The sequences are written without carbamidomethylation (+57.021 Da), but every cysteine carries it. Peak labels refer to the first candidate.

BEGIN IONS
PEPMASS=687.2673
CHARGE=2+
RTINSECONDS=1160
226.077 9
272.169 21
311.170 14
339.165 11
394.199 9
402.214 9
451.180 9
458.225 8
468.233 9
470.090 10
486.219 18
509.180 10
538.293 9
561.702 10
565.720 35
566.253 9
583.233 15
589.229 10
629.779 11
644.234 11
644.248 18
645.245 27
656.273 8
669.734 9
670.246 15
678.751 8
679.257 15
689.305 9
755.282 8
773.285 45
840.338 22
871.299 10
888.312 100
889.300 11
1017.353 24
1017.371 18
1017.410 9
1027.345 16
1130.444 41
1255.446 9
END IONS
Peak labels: 272.169 = y2, 339.165 = b3-H2O, 458.225 = a4, 486.219 = b4, 509.180 = y7²⁺, 565.720 = y8²⁺, 583.233 = b5-H2O, 644.248 = y4, 678.751 = prec-NH3²⁺, 755.282 = y5-H2O, 773.285 = y5, 888.312 = y6, 1017.353 = y7, 1130.444 = y8
Candidate sequences:
  ENLEDEY[Phospho]EPR - 99%
Elemental formula: C54H81N14O26P
Mass error: +1.2 ppm
Bond coverage: 6 of 9
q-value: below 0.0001
Source protein: DNA primase large subunit (PRIM2, P49643)
Location: 87-96
Organism: Homo sapiens
Residues whose order the peaks leave open: E1-N2, Y7-E8, P9-R10

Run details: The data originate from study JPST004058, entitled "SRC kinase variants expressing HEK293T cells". This sample is of Homo sapiens origin. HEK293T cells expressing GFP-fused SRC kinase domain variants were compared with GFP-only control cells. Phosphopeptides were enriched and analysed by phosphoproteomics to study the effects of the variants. Sample conditions: strain: HEK293T; material: cell lysate; extract: TiO2 phosphopeptide enrichment. Proteolytic enzyme: trypsin.